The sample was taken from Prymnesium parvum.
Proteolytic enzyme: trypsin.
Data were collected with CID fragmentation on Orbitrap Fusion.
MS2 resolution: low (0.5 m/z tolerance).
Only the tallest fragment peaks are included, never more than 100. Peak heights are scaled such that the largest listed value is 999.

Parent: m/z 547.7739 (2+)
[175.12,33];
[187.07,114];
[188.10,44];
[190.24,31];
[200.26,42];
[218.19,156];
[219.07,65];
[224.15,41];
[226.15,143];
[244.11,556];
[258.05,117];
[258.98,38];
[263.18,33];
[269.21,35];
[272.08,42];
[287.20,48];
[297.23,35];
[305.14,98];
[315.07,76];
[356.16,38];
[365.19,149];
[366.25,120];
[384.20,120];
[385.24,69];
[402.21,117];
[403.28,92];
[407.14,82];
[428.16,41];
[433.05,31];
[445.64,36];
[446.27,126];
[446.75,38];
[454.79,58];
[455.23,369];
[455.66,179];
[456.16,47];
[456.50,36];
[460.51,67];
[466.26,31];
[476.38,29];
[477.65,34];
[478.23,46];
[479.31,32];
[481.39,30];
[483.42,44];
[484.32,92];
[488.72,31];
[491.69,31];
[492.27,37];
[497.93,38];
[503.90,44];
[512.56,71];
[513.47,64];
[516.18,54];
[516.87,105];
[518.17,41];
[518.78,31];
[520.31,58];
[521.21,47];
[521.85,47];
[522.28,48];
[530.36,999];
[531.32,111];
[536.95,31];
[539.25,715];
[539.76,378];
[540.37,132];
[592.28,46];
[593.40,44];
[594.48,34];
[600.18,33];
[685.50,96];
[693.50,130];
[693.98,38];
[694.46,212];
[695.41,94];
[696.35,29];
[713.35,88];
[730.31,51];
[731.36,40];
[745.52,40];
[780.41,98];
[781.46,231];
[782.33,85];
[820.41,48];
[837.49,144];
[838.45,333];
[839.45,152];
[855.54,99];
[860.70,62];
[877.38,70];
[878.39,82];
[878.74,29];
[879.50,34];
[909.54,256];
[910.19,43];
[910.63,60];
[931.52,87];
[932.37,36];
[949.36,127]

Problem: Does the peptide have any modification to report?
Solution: No, none.

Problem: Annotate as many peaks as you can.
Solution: 187.07 [b2+] | 218.19 [y2+] | 258.05 [b3+] | 287.20 [a4+] | 315.07 [b4+] | 365.19 [y3+] | 384.20 [b5-H2O+] | 402.21 [b5+] | 455.23 [y9++] | 539.25 [prec-H2O++] | 539.76 [prec-NH3++] | 592.28 [y5+] | 693.50 [y6+] | 713.35 [b8-NH3+] | 730.31 [b8+] | 780.41 [y7+] | 820.41 [y8-NH3+] | 837.49 [y8+] | 877.38 [b9+] | 931.52 [b10-NH3+] | 932.37 [b10-NH3+ isotope]

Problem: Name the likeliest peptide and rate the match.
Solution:
1. ADAGSTNLFAK 99%

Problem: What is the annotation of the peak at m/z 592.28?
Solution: That peak, m/z 592.28, is y5+: the last 5 residues (NLFAK), charge 1+.

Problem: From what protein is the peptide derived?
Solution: Protein kinase domain-containing protein (AB1Y20_011543, A0AB34IJG1), residues 282 to 292.

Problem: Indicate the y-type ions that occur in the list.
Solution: y2, y3, y5, y6, y7, y8 and y9.